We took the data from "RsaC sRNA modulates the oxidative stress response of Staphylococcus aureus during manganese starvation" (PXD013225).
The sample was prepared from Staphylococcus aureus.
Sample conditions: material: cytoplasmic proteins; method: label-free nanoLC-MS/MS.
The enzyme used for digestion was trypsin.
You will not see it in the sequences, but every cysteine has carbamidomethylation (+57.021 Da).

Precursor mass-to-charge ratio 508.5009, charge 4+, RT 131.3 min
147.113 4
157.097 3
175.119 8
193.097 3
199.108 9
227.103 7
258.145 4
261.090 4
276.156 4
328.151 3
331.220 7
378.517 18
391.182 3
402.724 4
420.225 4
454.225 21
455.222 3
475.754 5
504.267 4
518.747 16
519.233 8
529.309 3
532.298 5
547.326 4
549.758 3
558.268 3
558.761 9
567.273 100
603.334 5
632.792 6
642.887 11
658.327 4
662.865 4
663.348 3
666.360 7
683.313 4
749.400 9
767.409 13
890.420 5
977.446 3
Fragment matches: y1 175.12, y2 331.22, y7++ 454.23, y8++ 518.75, y9++ 567.27, y9+++ 378.52, y10++ 632.79, y11++ 683.31, b4 420.23, b6 666.36, b7 767.41, y5-NH3 658.33, y7-NH3 890.42, y9-H2O++ 558.27, y9-NH3++ 558.76, b7-H2O 749.40, a2 193.10, int(PE-CO) 199.11, int(PE) 227.10, int(PET) 328.15
Match: GYKAVFTMPETMSQERR
How sure: 0.99
Elemental formula: C87H139N25O27S2 | Calculated monoisotopic mass: 2029.9714 Da | Precursor mass error: +1.5 ppm | Explained intensity: 75% | Backbone bonds with an ion: 8 of 16 | From protein: Cysteine synthase (cysK, P63870) | Neutral mass: 2029.974 Da